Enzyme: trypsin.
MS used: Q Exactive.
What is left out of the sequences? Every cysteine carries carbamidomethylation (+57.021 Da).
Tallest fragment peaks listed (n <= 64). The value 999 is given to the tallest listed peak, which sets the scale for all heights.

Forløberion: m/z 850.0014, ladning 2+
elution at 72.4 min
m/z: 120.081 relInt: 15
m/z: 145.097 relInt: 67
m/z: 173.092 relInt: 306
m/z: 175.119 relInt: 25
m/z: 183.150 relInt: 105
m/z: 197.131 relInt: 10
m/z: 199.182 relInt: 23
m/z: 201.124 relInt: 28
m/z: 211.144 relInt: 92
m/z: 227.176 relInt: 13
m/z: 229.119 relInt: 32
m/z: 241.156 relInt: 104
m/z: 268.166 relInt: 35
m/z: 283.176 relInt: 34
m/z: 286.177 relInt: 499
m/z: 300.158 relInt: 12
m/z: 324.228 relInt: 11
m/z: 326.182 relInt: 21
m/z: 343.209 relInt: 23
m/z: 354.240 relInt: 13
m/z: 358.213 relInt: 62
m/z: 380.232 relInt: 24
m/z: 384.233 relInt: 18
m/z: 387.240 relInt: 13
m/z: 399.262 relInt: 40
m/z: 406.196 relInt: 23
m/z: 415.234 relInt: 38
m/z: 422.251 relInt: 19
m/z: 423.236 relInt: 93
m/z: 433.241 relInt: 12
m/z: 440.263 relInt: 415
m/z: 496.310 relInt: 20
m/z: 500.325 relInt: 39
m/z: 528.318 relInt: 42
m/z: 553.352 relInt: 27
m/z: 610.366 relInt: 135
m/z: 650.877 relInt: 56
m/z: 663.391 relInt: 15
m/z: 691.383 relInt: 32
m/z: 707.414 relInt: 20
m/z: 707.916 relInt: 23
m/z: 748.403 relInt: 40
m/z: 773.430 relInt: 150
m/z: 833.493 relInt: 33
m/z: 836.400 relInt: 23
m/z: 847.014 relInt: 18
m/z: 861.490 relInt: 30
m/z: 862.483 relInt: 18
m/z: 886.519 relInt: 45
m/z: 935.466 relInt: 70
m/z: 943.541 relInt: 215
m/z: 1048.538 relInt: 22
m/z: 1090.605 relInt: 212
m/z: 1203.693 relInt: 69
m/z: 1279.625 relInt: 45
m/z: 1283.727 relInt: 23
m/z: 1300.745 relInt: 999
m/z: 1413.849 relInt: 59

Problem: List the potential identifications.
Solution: TAILPLFGLYGIPPAR
ID confidence: 99%

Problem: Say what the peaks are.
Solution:
y1 175.119
y3 343.209
y4 440.263
y5 553.352
y6 610.366
y7 773.430
y8 886.519
y9 943.541
y10 1090.605
y11 1203.693
y12 1300.745
y12^2+ 650.877
y13^2+ 707.414
b2 173.092
b3 286.177
b4 399.262
b5 496.310
y3-NH3 326.182
y4-H2O 422.251
y4-NH3 423.236
y12-NH3 1283.727
b3-H2O 268.166
a2 145.097
int LP-CO 183.150
int IL-CO 199.182
int LP 211.144
int IL 227.176
int ILP 324.228
int PLF 358.213
int PLFG 415.234
int PLFGL 528.318
int PLFGLY 691.383
immonium F 120.081
y13^2+ isotope 707.916